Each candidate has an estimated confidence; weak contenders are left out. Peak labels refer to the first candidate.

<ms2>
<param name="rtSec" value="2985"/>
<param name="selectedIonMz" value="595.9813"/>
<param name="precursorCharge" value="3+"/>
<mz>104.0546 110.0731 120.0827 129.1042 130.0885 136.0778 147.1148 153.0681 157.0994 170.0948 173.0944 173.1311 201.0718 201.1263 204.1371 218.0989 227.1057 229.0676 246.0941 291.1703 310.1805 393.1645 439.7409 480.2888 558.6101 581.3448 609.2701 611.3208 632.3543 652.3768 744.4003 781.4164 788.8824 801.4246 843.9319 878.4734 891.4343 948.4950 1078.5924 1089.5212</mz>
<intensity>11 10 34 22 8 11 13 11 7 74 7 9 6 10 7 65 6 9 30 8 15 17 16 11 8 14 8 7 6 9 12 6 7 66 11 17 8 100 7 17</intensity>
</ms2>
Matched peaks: 120.0827 immonium F, 129.1042 a2+, 878.4734 y8+, 439.7409 y8++, 147.1148 y1+, 843.9319 y16++, 110.0731 immonium H, 652.3768 y6+, 130.0885 y1-NH3+, 609.2701 b6+, 291.1703 y3+, 157.0994 b2+, 1078.5924 y10+, 204.1371 y2+, 781.4164 y7+
Assignment: VGEEGHVSLPEFTLSGK - very high
Modified residues: none
Molecular formula: C79H124N20O27
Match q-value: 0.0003
Neutral mass: 1784.922 Da
Order taken from the database: E3-H6, S8-L9, F12-L14

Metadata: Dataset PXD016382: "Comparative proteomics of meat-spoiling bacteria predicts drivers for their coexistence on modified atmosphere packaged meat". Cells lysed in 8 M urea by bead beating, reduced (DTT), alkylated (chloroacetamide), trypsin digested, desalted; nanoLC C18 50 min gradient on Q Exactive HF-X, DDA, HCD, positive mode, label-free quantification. Recorded for this sample: material: bacterial cells; medium: meat simulation medium; time: exponential growth phase. Protease: trypsin. Fragment spectra were generated by HCD and measured on Q Exactive HF-X.